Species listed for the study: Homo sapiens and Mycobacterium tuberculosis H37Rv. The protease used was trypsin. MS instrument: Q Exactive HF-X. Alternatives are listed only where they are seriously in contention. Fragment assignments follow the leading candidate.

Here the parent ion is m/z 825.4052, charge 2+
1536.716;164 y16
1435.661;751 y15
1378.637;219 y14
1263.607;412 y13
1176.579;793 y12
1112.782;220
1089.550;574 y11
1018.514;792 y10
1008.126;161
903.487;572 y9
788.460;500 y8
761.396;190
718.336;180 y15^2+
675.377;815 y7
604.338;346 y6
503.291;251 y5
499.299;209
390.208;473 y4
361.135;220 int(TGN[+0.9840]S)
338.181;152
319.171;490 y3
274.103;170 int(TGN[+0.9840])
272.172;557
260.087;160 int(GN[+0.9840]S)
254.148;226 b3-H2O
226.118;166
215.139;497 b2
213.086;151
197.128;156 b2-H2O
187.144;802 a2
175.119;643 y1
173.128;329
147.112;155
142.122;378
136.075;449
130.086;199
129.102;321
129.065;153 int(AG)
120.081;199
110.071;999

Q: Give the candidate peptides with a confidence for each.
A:
1. ITGN[+0.9840]SSADDIATLAGSR [near certain, 99%]

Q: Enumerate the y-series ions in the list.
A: y1, y3, y4, y5, y6, y7, y8, y9, y10, y11, y12, y13, y14, y15 and y16.

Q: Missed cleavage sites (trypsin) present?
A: No.

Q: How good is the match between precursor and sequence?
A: Error +3.3 ppm vs. calculated m/z 825.4025.